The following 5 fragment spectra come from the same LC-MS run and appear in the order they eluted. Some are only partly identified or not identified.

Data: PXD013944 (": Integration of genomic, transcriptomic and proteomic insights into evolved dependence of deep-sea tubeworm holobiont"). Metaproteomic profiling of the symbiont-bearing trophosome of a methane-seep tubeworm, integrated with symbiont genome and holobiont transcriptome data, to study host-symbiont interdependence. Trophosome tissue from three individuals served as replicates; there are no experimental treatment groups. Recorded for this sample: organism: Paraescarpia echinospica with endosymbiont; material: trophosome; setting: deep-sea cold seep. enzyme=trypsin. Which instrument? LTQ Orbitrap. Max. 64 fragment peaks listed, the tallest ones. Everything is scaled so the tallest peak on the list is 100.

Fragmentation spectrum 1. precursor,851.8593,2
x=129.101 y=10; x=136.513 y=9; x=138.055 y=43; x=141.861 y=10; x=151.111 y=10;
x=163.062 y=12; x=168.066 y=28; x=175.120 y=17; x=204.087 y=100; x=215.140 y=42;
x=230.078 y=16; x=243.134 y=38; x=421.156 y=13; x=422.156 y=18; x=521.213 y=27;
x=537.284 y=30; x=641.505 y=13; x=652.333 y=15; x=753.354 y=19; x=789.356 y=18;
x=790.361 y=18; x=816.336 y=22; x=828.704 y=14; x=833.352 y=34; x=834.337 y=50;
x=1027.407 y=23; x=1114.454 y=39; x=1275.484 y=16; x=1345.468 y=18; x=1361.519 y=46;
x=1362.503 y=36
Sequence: ELVSC[Carbamidomethyl]SNC[Carbamidomethyl]TDYQAR
Estimated probability: 0.85
Could also be: something else [0.15]
Modifications: carbamidomethylation on C5 and carbamidomethylation on C8
Molecular formula: C67H107N21O27S2
Matched intensity: 32%
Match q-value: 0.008
Order not fixed by the main ion series: E1-L2, S4-C5, N7-C8, T9-D10, Y11-A13
Peak assignments:
x=129.101 y=10 none; x=136.513 y=9 none; x=138.055 y=43 none; x=141.861 y=10 none; x=151.111 y=10 none;
x=163.062 y=12 none; x=168.066 y=28 none; x=175.120 y=17 y1; x=204.087 y=100 none; x=215.140 y=42 a2;
x=230.078 y=16 none; x=243.134 y=38 b2; x=421.156 y=13 none; x=422.156 y=18 none; x=521.213 y=27 none;
x=537.284 y=30 y4; x=641.505 y=13 none; x=652.333 y=15 none; x=753.354 y=19 y6; x=789.356 y=18 none;
x=790.361 y=18 none; x=816.336 y=22 none; x=828.704 y=14 none; x=833.352 y=34 none; x=834.337 y=50 none;
x=1027.407 y=23 y8; x=1114.454 y=39 y9; x=1275.484 y=16 none; x=1345.468 y=18 none; x=1361.519 y=46 y11;
x=1362.503 y=36 none

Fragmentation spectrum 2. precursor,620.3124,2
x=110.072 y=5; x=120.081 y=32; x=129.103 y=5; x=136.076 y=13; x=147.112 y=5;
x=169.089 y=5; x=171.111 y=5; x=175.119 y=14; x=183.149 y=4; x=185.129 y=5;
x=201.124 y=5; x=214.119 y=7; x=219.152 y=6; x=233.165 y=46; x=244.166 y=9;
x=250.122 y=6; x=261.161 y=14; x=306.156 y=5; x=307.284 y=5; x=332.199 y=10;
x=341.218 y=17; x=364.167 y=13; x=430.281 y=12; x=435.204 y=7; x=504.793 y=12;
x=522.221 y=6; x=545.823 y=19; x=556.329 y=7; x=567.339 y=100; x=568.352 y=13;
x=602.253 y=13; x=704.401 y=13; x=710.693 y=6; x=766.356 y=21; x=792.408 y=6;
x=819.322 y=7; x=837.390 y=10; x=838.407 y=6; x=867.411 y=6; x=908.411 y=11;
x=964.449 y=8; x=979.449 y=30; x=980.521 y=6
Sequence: FIAAAFPSAC[Carbamidomethyl]GK
Estimated probability: 0.75
Could also be: something else [0.25]
Peak assignments:
x=110.072 y=5 none; x=120.081 y=32 immonium F; x=129.103 y=5 y1-H2O; x=136.076 y=13 none; x=147.112 y=5 y1;
x=169.089 y=5 none; x=171.111 y=5 none; x=175.119 y=14 none; x=183.149 y=4 none; x=185.129 y=5 none;
x=201.124 y=5 none; x=214.119 y=7 int. AAA; x=219.152 y=6 none; x=233.165 y=46 a2; x=244.166 y=9 none;
x=250.122 y=6 none; x=261.161 y=14 b2; x=306.156 y=5 none; x=307.284 y=5 none; x=332.199 y=10 b3;
x=341.218 y=17 none; x=364.167 y=13 y3; x=430.281 y=12 none; x=435.204 y=7 y4; x=504.793 y=12 none;
x=522.221 y=6 none; x=545.823 y=19 none; x=556.329 y=7 none; x=567.339 y=100 none; x=568.352 y=13 none;
x=602.253 y=13 y6-NH3; x=704.401 y=13 none; x=710.693 y=6 none; x=766.356 y=21 y7; x=792.408 y=6 none;
x=819.322 y=7 none; x=837.390 y=10 y8; x=838.407 y=6 none; x=867.411 y=6 none; x=908.411 y=11 none;
x=964.449 y=8 none; x=979.449 y=30 y10; x=980.521 y=6 none

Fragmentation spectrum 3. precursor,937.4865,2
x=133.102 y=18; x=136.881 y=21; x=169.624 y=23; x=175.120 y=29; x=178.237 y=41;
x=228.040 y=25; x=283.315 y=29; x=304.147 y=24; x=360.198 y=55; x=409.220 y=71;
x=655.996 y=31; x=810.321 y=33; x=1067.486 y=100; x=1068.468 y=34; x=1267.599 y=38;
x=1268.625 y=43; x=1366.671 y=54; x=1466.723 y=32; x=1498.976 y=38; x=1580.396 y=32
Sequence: VTHAVVTVPAYFNDGQR
Estimated probability: 0.90
Modifications: none
Molecular formula: C84H128N24O25
Matched intensity: 45%
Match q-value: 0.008
Order not fixed by the main ion series: V1-A4, T7-V8, P9-D14, G15-Q16
Peak assignments:
x=133.102 y=18 none; x=136.881 y=21 none; x=169.624 y=23 none; x=175.120 y=29 y1; x=178.237 y=41 none;
x=228.040 y=25 none; x=283.315 y=29 none; x=304.147 y=24 none; x=360.198 y=55 y3; x=409.220 y=71 b4;
x=655.996 y=31 none; x=810.321 y=33 none; x=1067.486 y=100 y9; x=1068.468 y=34 none; x=1267.599 y=38 y11;
x=1268.625 y=43 none; x=1366.671 y=54 y12; x=1466.723 y=32 none; x=1498.976 y=38 none; x=1580.396 y=32 none

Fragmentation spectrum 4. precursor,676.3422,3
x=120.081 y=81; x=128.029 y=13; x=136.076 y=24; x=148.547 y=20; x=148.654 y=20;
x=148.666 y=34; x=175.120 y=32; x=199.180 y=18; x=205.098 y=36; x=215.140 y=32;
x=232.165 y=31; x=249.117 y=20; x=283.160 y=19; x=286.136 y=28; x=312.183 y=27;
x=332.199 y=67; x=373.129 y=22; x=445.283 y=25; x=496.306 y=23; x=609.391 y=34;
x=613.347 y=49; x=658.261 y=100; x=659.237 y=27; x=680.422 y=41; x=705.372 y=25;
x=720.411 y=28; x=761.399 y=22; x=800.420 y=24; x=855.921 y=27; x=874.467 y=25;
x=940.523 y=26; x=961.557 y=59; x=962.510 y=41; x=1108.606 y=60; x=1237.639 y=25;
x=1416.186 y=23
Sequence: FGLDANTAEFSGHALALHR
Estimated probability: 0.99
Modifications: none
Molecular formula: C90H135N27O27
Matched intensity: 37%
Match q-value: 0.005
Order not fixed by the main ion series: F1-G2, L3-N6, T7-A8, F10-H13, A16-L17
Peak assignments:
x=120.081 y=81 immonium F; x=128.029 y=13 none; x=136.076 y=24 none; x=148.547 y=20 none; x=148.654 y=20 none;
x=148.666 y=34 none; x=175.120 y=32 y1; x=199.180 y=18 none; x=205.098 y=36 b2; x=215.140 y=32 none;
x=232.165 y=31 none; x=249.117 y=20 none; x=283.160 y=19 none; x=286.136 y=28 none; x=312.183 y=27 y2;
x=332.199 y=67 y6-NH3^2; x=373.129 y=22 none; x=445.283 y=25 none; x=496.306 y=23 y4; x=609.391 y=34 y5;
x=613.347 y=49 none; x=658.261 y=100 none; x=659.237 y=27 none; x=680.422 y=41 y6; x=705.372 y=25 y13^2;
x=720.411 y=28 none; x=761.399 y=22 none; x=800.420 y=24 none; x=855.921 y=27 none; x=874.467 y=25 none;
x=940.523 y=26 none; x=961.557 y=59 none; x=962.510 y=41 none; x=1108.606 y=60 y10; x=1237.639 y=25 y11;
x=1416.186 y=23 none

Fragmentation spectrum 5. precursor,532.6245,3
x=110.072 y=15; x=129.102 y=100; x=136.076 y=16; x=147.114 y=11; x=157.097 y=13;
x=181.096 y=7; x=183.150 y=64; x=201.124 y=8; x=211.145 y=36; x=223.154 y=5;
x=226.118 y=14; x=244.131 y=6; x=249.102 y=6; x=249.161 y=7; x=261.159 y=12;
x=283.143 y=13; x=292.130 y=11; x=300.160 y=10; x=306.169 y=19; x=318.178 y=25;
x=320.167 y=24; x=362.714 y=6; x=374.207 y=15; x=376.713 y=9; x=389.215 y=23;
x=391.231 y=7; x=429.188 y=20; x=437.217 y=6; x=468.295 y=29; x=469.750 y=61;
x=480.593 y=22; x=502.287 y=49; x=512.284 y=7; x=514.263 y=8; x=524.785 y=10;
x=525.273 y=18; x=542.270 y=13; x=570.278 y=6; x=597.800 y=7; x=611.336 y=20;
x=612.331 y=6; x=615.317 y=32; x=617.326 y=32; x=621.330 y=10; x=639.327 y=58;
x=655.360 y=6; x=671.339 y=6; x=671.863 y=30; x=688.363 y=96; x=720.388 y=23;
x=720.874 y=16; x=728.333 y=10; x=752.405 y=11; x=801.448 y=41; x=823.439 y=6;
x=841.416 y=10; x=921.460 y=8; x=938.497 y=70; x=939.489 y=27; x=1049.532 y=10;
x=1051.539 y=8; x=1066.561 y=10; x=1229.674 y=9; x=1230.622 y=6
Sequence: GVPLYQHIADLAGNK
Estimated probability: 0.99
Modifications: none
Molecular formula: C72H114N20O21
Matched intensity: 72%
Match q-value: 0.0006
Order not fixed by the main ion series: G1-V2, D10-L11
Peak assignments:
x=110.072 y=15 immonium H; x=129.102 y=100 a2; x=136.076 y=16 immonium Y; x=147.114 y=11 y1; x=157.097 y=13 b2;
x=181.096 y=7 none; x=183.150 y=64 int. PL-CO; x=201.124 y=8 none; x=211.145 y=36 int. PL; x=223.154 y=5 none;
x=226.118 y=14 none; x=244.131 y=6 y2-NH3; x=249.102 y=6 none; x=249.161 y=7 none; x=261.159 y=12 y2;
x=283.143 y=13 none; x=292.130 y=11 int. YQ; x=300.160 y=10 y6-H2O^2; x=306.169 y=19 none; x=318.178 y=25 y3;
x=320.167 y=24 none; x=362.714 y=6 none; x=374.207 y=15 int. PLY; x=376.713 y=9 none; x=389.215 y=23 y4;
x=391.231 y=7 none; x=429.188 y=20 int. YQH; x=437.217 y=6 int. HIAD; x=468.295 y=29 none; x=469.750 y=61 y9^2;
x=480.593 y=22 y13^3; x=502.287 y=49 none; x=512.284 y=7 b5-H2O; x=514.263 y=8 none; x=524.785 y=10 y10-H2O^2;
x=525.273 y=18 y10-NH3^2; x=542.270 y=13 int. LYQH; x=570.278 y=6 none; x=597.800 y=7 none; x=611.336 y=20 none;
x=612.331 y=6 none; x=615.317 y=32 y11^2; x=617.326 y=32 y6; x=621.330 y=10 none; x=639.327 y=58 int. PLYQH;
x=655.360 y=6 none; x=671.339 y=6 y7-NH3; x=671.863 y=30 y12^2; x=688.363 y=96 y7; x=720.388 y=23 y13^2;
x=720.874 y=16 none; x=728.333 y=10 none; x=752.405 y=11 int. PLYQHI; x=801.448 y=41 y8; x=823.439 y=6 none;
x=841.416 y=10 none; x=921.460 y=8 none; x=938.497 y=70 y9; x=939.489 y=27 none; x=1049.532 y=10 y10-NH3;
x=1051.539 y=8 none; x=1066.561 y=10 y10; x=1229.674 y=9 none; x=1230.622 y=6 none